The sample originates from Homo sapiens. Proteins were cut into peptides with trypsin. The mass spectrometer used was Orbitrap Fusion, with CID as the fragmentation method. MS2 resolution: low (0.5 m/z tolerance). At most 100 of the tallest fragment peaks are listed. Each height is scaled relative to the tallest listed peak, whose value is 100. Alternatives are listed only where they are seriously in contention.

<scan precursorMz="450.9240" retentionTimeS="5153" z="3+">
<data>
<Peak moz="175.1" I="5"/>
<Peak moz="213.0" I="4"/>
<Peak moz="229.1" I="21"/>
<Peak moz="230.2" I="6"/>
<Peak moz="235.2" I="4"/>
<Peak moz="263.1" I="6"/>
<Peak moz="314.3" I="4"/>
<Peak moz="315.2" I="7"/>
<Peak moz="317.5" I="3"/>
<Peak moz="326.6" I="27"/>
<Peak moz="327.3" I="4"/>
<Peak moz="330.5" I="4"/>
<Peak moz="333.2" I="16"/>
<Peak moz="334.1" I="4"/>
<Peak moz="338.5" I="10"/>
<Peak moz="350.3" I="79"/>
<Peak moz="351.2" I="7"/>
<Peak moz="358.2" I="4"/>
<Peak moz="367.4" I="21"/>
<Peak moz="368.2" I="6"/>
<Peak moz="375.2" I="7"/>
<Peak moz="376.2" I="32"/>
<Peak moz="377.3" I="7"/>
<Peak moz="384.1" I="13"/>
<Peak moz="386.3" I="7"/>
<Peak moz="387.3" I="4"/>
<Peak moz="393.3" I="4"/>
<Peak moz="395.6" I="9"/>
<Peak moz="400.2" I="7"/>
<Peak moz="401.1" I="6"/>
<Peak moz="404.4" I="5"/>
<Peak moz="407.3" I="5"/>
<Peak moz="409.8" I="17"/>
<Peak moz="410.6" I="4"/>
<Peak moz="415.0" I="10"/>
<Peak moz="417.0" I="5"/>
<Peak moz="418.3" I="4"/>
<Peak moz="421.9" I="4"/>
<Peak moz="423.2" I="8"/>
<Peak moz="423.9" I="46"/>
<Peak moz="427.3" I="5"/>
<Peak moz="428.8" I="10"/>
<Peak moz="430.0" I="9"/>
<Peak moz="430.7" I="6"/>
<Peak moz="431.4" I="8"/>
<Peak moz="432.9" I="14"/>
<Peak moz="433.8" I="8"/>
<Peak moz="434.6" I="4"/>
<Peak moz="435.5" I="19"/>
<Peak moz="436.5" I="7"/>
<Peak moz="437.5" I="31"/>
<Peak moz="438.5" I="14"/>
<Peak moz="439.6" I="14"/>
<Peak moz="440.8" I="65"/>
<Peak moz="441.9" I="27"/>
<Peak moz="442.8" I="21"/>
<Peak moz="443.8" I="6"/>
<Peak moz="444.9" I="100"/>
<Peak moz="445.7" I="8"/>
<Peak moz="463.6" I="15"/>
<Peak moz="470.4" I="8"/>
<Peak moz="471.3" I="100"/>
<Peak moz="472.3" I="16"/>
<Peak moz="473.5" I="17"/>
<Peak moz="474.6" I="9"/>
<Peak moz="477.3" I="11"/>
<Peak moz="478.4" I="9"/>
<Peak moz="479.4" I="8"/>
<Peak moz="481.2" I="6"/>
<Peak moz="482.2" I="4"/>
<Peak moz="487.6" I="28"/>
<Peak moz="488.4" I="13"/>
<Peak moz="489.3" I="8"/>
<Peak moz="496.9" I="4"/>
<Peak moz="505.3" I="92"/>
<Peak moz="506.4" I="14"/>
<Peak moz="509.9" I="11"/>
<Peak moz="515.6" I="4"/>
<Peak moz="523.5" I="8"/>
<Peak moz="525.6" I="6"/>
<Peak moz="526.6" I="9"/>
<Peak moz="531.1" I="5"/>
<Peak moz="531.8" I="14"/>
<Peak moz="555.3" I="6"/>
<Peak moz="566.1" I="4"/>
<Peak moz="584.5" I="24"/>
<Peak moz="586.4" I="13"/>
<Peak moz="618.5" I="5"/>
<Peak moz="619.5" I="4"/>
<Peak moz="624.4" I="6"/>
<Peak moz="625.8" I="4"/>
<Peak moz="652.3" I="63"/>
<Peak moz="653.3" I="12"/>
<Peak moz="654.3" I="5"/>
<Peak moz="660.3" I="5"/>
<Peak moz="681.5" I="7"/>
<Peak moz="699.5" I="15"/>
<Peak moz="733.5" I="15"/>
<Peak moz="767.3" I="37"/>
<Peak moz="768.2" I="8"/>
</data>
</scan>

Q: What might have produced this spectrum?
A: LK(tmt)IDFGDSAR
Chance of being right: 0.99
Alternative assignments: none close

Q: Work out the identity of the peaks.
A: 471.3 = b2, 444.9 = prec-H2O³⁺, 505.3 = y5, 350.3 = b4²⁺, 440.8 = y8²⁺, 652.3 = y6, 423.9 = b5²⁺, 767.3 = y7, 326.6 = y6²⁺, 584.5 = b3, 229.1 = y2-NH3, 333.2 = y3, 472.3 = b2+i, 699.5 = b4, 506.4 = y5+i, 384.1 = y7²⁺, 653.3 = y6+i, 509.9 = b7²⁺, 768.2 = y7+i, 681.5 = b4-H2O, 315.2 = y3-H2O, 175.1 = y1

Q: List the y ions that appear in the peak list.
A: y1, y3, y5, y6, y7 and y8.

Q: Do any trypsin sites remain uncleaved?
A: The peptide has 1, after K2.

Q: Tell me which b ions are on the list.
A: b2, b3, b4, b5 and b7.

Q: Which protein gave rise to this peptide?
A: Guanine nucleotide-binding protein G(i) subunit alpha-1 (GNAI1, P63096), residues 91 to 100.